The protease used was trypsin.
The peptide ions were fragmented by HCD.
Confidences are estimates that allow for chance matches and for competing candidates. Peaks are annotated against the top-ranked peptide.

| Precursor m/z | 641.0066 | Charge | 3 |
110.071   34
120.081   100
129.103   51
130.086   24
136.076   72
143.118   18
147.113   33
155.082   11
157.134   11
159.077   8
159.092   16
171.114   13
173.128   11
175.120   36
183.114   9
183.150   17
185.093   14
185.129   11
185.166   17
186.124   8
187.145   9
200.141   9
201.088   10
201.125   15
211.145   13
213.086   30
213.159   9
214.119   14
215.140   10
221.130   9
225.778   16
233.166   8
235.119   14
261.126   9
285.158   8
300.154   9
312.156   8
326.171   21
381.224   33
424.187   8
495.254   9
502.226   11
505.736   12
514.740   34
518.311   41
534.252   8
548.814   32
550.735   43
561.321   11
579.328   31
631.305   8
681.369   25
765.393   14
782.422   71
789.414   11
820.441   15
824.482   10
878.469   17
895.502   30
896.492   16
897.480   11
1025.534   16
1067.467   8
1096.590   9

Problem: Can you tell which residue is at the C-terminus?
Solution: Lysine, i.e. K.

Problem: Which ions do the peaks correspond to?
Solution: 120.081 imm(F) | 129.103 y1-H2O | 110.071 imm(H) | 381.224 y3 | 147.113 y1 | 579.328 y5 | 213.086 b2 | 130.086 y1-NH3 | 326.171 b3 | 878.469 y8 | 1025.534 y9 | 185.093 a2 | 765.393 y7 | 561.321 y5-H2O | 789.414 y15-H2O 2+ | 1096.590 y10 | 300.154 int LAD

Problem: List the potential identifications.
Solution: DPILGVTEAFLADPTPHK
Match confidence: confident, 99%

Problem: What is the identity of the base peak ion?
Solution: The signal at m/z 120.081 is annotated imm(F): the immonium ion of phenylalanine.

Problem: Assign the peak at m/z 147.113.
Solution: Peak at m/z 147.113, assigned y1: the last residue (K), charge 1+.

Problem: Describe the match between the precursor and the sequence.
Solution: Calc. m/z 641.0070, error -0.7 ppm.